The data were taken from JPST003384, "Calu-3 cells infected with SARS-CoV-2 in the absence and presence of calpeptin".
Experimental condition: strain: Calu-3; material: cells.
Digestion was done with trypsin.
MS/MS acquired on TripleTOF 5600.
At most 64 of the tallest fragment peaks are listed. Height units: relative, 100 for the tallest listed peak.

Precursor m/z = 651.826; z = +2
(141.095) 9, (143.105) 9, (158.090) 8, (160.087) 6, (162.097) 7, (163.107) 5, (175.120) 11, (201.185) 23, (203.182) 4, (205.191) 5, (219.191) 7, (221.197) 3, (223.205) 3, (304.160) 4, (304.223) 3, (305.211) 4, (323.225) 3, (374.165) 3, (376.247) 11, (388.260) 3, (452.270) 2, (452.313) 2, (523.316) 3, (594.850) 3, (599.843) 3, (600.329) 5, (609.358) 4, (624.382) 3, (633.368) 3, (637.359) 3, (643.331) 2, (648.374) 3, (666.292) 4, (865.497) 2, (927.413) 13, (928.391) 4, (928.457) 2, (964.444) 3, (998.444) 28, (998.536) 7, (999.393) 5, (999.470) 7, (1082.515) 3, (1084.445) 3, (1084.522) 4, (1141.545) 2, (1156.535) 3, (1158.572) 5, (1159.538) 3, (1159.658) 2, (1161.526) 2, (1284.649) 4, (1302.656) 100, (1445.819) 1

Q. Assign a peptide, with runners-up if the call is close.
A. [+304.2054]-ANFSGMSER, confident

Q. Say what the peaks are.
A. {"y1-NH3": 158.09, "y1": 175.12, "y2": 304.16, "intact tag": 305.21, "y3-NH3": 374.17, "b1": 376.25, "a3": 609.36, "b3": 637.36, "y6": 666.29, "y8": 927.41, "b7": 999.47}